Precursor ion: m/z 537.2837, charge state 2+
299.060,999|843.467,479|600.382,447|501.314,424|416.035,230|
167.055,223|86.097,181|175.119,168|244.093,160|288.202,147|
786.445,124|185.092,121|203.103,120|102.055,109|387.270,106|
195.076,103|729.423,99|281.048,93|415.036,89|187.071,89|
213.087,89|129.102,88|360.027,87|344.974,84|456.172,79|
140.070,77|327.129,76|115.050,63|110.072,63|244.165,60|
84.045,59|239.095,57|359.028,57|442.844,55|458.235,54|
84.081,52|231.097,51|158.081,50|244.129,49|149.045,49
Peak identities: 175.119 y1 +R; 288.202 y2 +L; 387.270 y3 +V; 501.314 y4 +N; 600.382 y5 +V; 729.423 y6 +E; 786.445 y7 +G; 843.467 y8 +G; 231.097 b2 +ET; 213.087 b2-H2O; 327.129 b4-H2O; 456.172 b5-H2O; 102.055 a1; 203.103 a2; 115.050 internal-GG; 187.071 internal-GE; 244.093 internal-GGE; 84.045 immonium E-H2O; 86.097 immonium L/I
Best hit: ETGGEVNVLR - 0.99
Modified residues: none
Elemental formula: C44H76N14O17
Mass error: +1.5 ppm
Matched intensity: 53%
Neutral mass: 1072.553 Da
Order not shown by the fragments: E1-T2

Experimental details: The sample analysed here came from Nitrososphaera viennensis EN76. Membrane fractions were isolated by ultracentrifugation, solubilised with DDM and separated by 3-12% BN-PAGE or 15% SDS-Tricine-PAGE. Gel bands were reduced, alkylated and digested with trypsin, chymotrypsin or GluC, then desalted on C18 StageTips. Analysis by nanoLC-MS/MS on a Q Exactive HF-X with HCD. Enzyme used for proteolysis: trypsin. These are deconvoluted peaks, so an ion of higher charge, the precursor included, can appear at its 1+ m/z.